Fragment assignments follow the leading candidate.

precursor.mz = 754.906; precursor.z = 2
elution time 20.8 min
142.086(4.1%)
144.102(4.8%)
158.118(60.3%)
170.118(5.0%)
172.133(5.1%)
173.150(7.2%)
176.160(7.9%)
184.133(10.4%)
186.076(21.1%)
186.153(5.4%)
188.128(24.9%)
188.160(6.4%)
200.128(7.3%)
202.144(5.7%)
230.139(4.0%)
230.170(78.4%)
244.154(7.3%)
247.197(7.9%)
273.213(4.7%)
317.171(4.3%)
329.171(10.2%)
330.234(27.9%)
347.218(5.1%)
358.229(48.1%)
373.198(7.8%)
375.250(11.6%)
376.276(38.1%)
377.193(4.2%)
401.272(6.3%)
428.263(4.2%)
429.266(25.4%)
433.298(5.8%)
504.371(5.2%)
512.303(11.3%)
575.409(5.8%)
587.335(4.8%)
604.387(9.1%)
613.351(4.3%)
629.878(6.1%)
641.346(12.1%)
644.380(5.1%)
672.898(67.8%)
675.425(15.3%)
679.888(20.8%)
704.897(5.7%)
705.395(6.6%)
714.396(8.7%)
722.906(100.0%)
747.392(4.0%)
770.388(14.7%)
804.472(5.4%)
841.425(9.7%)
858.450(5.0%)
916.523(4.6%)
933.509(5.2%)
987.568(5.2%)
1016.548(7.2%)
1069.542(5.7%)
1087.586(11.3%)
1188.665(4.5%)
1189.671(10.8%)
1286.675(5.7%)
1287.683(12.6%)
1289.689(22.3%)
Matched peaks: 376.276 -> y_1, 604.387 -> y_2, 675.425 -> y_3, 804.472 -> y_4, 933.509 -> y_5, 358.229 -> b_1, 429.266 -> b_2, 1016.548 -> y_6-CH4SO, 1087.586 -> y_7-CH4SO, 512.303 -> b_3-CH4SO, 641.346 -> b_4-CH4SO, 770.388 -> b_5-CH4SO, 841.425 -> b_6-CH4SO, 1069.542 -> b_7-CH4SO, 330.234 -> a_1, 401.272 -> a_2, 722.906 -> prec-CH4SO²⁺, 230.170 -> whole tag
Peptide: [TMT6plex]-QAM[Oxidation]EEAK[Succinyl]K[TMT6plex]
How sure: high
Runners-up: none in contention
Mods: a TMT 6/10/11-plex tag on the N-terminus, oxidation on M3, succinylation on K7 and a TMT 6/10/11-plex tag on K8 | Chemical formula: C58[13C]8H111N13[15N]2O22S | Calculated mass: 1507.7958 Da | Explained intensity: 48% | Protein's organism: Mus musculus

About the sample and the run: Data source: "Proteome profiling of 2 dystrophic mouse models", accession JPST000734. Sample from Mus musculus. Experimental condition: strain: C57BL/6 background; material: tibialis anterior muscle; health: mixed: healthy and Duchenne muscular dystrophy models; time: 16 weeks of age; multiplexed genotypes: wild type, mdx, mdx52 (3 mice each); fraction: IEF fraction 38. Proteins were subjected to digestion with trypsin. For these measurements the instrument was Q Exactive and fragmentation was done by HCD.